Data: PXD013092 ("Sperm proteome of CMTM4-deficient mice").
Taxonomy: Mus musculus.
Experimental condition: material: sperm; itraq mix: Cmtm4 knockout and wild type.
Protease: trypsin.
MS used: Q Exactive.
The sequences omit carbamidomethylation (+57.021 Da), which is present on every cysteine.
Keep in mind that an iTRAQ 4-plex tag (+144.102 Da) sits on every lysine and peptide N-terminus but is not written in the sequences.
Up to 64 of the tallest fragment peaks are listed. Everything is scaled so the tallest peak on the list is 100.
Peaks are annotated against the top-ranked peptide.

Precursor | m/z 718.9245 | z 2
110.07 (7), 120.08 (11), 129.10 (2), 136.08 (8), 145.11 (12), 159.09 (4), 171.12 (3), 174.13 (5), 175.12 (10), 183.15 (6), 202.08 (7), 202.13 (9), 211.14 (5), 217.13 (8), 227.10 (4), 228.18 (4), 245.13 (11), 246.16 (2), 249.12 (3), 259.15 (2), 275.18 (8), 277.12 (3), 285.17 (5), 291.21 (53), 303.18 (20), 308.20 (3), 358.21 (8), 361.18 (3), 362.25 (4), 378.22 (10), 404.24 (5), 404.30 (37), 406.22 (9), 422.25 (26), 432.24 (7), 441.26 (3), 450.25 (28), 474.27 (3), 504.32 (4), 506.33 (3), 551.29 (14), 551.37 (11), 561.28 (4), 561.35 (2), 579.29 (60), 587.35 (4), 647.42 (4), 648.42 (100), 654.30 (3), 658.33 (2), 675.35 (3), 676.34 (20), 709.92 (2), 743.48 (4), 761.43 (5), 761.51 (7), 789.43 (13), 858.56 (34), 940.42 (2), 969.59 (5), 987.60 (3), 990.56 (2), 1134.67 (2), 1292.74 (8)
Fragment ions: 120.08 (immonium F) | 145.11 (whole tag) | 174.13 (a1) | 183.15 (internal-PL-CO) | 202.13 (b1) | 211.14 (internal-PL) | 217.13 (internal-PF-CO) | 227.10 (internal-EP) | 245.13 (internal-PF) | 249.12 (internal-TF) | 275.18 (a2) | 277.12 (internal-FE) | 285.17 (b2-H2O) | 291.21 (y1) | 303.18 (b2) | 308.20 (internal-PLP) | 358.21 (internal-LPF) | 404.30 (y2) | 422.25 (a3) | 432.24 (b3-H2O) | 450.25 (b3) | 551.29 (a4) | 551.37 (y3) | 561.28 (b4-H2O) | 579.29 (b4) | 648.42 (y4) | 658.33 (b5-H2O) | 676.34 (b5) | 709.92 (p-H2O++) | 761.43 (a6) | 761.51 (y5) | 789.43 (b6) | 858.56 (y6) | 969.59 (y7-H2O) | 987.60 (y7) | 1134.67 (y8)
Matches:
1. GTFEPLPFLK (prob. 0.99)
Modified residues: only the fixed ones
Chemical formula: C65[13C]6H109N13[15N]2O16
Intensity explained: 81%
Backbone bonds with an ion: 9 of 9
Protein: Leucine rich repeat containing 37 (Lrrc37, A2A9H6)
Position in protein: 2816-2825
Taxon: Mus musculus
Measured neutral mass: 1435.834 Da
Order not fixed by the main ion series: none